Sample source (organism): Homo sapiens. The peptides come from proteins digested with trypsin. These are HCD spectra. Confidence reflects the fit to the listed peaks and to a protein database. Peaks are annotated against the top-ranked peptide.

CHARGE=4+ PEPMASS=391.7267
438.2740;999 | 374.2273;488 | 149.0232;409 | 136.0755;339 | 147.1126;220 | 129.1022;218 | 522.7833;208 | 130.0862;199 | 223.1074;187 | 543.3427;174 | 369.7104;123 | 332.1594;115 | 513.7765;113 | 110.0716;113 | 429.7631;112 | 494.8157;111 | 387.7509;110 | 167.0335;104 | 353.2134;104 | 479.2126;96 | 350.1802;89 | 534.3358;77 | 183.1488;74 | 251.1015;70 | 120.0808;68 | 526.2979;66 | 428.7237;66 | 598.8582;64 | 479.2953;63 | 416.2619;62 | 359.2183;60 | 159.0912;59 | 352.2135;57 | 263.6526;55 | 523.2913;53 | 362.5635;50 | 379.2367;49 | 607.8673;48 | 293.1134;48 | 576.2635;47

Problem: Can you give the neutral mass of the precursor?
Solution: Evaluating 4 × (m/z − 1.00728) gives 1562.878 Da.

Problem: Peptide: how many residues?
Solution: 13 residues in total.

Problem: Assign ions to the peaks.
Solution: 147.1126 = y1 +K | 387.7509 = y6 2+ | 438.2740 = y7 2+ +T | 494.8157 = y8 2+ +I | 543.3427 = y9 2+ +P | 362.5635 = y9 3+ | 607.8673 = y10 2+ +E | 479.2126 = b4 | 576.2635 = b5 +P | 129.1022 = y1-H2O | 130.0862 = y1-NH3 | 379.2367 = y6-NH3 2+ | 429.7631 = y7-NH3 2+ | 534.3358 = y9-H2O 2+ | 598.8582 = y10-H2O 2+ | 332.1594 = b3-H2O | 223.1074 = internal SY-CO | 251.1015 = internal SY | 293.1134 = internal YE | 136.0755 = imm Y

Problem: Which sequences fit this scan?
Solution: VSYEPITTTLRRK
Confidence in the match: firm, 99%

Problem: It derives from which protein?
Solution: Sodium channel protein type 8 subunit alpha (SCN8A, Q9UQD0), residues 1881 to 1893.

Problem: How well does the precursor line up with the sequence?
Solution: Since the calculated m/z is 391.7268, the error works out to -0.2 ppm.